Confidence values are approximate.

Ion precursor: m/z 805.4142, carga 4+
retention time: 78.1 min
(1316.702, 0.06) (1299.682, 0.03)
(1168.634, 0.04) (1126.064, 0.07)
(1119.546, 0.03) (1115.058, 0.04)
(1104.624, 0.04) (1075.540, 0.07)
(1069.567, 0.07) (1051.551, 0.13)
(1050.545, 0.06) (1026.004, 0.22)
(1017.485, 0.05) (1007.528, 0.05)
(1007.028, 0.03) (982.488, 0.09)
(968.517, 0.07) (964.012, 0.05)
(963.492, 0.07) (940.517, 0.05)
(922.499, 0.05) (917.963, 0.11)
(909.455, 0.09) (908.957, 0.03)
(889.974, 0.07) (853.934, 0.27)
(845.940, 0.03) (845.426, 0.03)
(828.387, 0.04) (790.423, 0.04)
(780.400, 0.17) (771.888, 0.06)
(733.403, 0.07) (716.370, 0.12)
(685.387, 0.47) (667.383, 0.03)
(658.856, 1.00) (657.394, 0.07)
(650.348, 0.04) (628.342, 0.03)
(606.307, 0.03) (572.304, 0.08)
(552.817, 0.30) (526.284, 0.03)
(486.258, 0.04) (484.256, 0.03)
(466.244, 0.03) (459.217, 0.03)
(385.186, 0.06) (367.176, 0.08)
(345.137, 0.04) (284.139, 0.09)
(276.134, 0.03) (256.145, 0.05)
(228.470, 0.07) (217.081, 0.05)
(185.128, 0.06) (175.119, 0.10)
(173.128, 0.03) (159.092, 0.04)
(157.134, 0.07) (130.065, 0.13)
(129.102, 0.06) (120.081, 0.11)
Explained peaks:
  120.081 imm F
  159.092 imm W
  175.119 y1
  217.081 int(SE)
  256.145 int(PW-28)
  276.134 int(QF)
  284.139 int(PW)
  367.176 int(PWT-18)
  385.186 int(PWT)
  459.217 b5
  484.256 int(PWTV)
  526.284 b10-18^2
  552.817 y11^2
  572.304 b6
  628.342 b12^2
  650.348 y13-17^2
  657.394 a7
  658.856 y13^2
  667.383 b7-18
  685.387 b7
  716.370 y14^2
  771.888 y15-17^2
  780.400 y15^2
  845.426 y23^3
  853.934 y16^2
  908.957 y17-18^2
  909.455 y17-17^2
  917.963 y17^2
  968.517 b9
  982.488 y18^2
  1017.485 y19-17^2
  1026.004 y19^2
  1051.551 b10-18
  1069.567 b10
  1075.540 y20^2
  1104.624 y11
  1126.064 y21^2
  1168.634 b11
  1299.682 y13-17
  1316.702 y13
Best hit: KASGDLIPWTVSEQFQDPDFGGLSGGRVVR (confidence 90%)
Theoretical neutral mass: 3217.6156 Da
Share of listed intensity explained: 79%
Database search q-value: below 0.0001
Source protein: RNA cytidine acetyltransferase (NAT10, Q9H0A0)
Residues: 599-628
Measured neutral mass: 3217.628 Da
Stretches of unproven order: K1-D5, P8-W9, P18-D19, F20-V29

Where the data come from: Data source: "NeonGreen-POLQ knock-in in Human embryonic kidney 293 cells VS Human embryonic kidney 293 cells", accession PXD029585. The specimen is from Homo sapiens. Recorded for this sample: strain: HEK-293T; material: nuclear extract; extract: mNeonGreen-Trap immunoprecipitation. The digest was prepared with trypsin. Acquisition details: instrument Orbitrap Exploris 480, fragmentation HCD.